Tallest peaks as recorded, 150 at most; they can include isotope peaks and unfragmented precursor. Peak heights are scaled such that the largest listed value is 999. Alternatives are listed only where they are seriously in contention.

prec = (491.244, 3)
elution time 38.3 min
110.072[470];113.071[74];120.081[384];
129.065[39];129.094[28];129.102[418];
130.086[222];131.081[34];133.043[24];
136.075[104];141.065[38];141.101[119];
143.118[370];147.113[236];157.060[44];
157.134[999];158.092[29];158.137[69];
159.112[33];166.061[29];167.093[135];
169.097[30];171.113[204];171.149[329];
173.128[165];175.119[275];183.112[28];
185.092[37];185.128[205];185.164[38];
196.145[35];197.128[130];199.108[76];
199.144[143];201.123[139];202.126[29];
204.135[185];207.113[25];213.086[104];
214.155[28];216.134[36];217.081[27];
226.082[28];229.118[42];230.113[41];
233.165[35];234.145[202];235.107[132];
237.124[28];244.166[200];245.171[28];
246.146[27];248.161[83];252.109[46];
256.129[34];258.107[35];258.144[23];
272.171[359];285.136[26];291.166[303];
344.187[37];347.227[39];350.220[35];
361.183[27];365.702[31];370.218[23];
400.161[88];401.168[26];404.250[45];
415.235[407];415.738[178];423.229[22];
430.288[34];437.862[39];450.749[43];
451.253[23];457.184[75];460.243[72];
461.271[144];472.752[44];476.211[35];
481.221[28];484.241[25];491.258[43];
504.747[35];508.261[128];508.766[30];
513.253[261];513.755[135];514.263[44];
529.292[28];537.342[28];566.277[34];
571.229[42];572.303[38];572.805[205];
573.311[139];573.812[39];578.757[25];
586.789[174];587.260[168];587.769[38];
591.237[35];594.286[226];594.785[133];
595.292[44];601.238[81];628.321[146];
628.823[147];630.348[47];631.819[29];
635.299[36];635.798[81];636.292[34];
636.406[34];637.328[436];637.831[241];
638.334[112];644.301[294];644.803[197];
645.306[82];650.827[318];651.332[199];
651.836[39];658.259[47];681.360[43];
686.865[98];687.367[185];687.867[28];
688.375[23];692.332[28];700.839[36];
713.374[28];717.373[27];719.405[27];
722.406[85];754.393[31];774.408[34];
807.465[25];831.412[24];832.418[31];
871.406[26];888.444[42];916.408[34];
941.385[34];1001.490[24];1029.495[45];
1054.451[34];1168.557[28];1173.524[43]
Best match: ALDFHNSPE(cam)GISK (prob. 70%); or something unlisted (prob. 30%)
Observed mass: 1470.710 Da
Interpreted peaks:
imm. H 110.072
imm. F 120.081
y1-H2O 129.102
y1-NH3 130.086
y1 147.113
a2 157.134
a2 M+1 158.137
b2 185.128
y2-H2O 216.134
y2 234.145
int. GIS 258.144
y6++ 344.187
y3 347.227
int. DFH 400.161
int. DFH M+1 401.168
y4 404.250
y9++ 513.253
y9++ M+1 513.755
b5-H2O 566.277
y5-H2O 572.303
y10++ 586.789
y11-H2O++ 635.299
y11++ 644.301
y11++ M+1 644.803
y11++ M+2 645.306
y6 687.367
y6 M+1 688.375
y12-NH3++ 692.332
y12++ 700.839
y8 888.444

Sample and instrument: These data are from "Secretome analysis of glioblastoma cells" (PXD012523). Sample source (organism): Homo sapiens. Sample details: strain: LN308 glioblastoma cell line; material: conditioned medium (secretome); medium: serum-free DMEM; extract: ethanol-precipitated proteins, tryptic digest. Proteins were subjected to digestion with trypsin. Fragmentation was carried out by HCD, with Q Exactive as the instrument.